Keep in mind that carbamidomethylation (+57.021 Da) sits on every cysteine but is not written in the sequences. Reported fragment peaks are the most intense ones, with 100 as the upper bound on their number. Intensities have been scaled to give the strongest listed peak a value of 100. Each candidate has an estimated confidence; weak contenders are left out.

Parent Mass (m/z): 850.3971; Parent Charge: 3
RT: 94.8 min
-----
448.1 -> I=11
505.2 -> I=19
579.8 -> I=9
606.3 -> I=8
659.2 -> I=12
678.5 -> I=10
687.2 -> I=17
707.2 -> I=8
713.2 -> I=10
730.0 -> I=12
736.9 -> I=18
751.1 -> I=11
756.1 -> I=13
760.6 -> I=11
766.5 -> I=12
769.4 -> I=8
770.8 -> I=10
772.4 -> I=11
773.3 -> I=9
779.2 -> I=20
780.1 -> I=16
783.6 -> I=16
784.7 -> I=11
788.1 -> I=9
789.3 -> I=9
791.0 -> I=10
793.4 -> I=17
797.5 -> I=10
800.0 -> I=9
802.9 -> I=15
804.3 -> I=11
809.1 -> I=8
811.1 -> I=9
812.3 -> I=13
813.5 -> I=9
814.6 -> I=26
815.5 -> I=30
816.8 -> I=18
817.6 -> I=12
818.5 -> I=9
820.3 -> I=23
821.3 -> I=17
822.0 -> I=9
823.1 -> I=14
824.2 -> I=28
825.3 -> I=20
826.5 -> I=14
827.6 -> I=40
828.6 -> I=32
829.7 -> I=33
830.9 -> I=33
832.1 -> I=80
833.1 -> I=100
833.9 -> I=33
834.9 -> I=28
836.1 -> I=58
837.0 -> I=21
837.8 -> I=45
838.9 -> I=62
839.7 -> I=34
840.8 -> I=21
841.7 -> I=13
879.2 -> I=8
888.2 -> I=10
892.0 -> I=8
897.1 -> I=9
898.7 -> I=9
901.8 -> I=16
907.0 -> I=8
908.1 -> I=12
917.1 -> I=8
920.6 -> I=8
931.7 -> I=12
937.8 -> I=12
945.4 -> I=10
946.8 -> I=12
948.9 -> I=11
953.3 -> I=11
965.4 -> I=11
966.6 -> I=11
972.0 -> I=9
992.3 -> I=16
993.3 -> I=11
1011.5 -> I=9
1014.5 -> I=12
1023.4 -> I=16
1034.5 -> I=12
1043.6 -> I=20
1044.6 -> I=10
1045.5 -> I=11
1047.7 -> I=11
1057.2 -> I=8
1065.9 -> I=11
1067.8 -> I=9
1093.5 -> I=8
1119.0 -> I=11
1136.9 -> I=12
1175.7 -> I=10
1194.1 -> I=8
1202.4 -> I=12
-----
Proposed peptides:
1. DAQNTFAMLTTFNEIDMTNLMK - 0.90
Theoretical neutral mass: 2548.1648 Da | Precursor error: +1.8 ppm | Bond coverage: 8 of 21 | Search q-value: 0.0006
Annotation: y14(2+) = 836.1 | y4 = 505.2 | b9 = 992.3 | y8 = 965.4 | b9 M+1 = 993.3 | y11(2+) = 678.5 | b10 = 1093.5 | y5 = 606.3 | b16(2+) = 907.0

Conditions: The peptides come from proteins digested with trypsin. Peptide fragmentation: CID. Fragment tolerance: 0.5 m/z.